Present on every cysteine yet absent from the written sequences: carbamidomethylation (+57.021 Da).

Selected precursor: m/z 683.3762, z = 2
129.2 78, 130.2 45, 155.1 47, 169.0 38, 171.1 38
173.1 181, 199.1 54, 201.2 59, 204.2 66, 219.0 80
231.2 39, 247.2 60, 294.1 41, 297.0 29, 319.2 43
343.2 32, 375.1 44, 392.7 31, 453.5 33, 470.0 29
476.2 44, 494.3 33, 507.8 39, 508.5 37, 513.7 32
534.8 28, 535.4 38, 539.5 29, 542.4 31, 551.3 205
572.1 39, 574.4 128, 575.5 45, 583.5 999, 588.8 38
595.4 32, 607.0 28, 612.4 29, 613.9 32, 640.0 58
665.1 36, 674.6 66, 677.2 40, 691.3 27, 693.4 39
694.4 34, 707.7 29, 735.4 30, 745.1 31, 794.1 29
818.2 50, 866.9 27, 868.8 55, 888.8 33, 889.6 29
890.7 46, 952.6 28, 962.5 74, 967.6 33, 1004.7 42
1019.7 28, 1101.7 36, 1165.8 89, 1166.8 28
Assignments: {"204.2": "y2 +GK", "319.2": "y3 +D", "967.6": "y8", "1165.8": "y10 +PT", "583.5": "y10 2+", "201.2": "b2 +SI", "129.2": "y1-H2O", "574.4": "y10-H2O 2+", "494.3": "b5-H2O", "173.1": "a2", "1166.8": "y10 iso1"}
Leading candidate: SIPTLM(ox)IFKDGK (prob. 98%)
Formula: C62H104N14O18S
Calculated mass: 1364.7374 Da
Mass error: +0.3 ppm
Intensity explained: 44%
Cleavages seen: 4 of 11
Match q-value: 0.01
Protein's organism: Methylorubrum extorquens
Precursor neutral mass: 1364.738 Da

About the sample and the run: Origin (species): Methylorubrum extorquens PA1. Peptides were produced with trypsin as the protease. The instrument was Orbitrap Fusion, and the fragmentation method was HCD. Fragment tolerance: 0.5 m/z.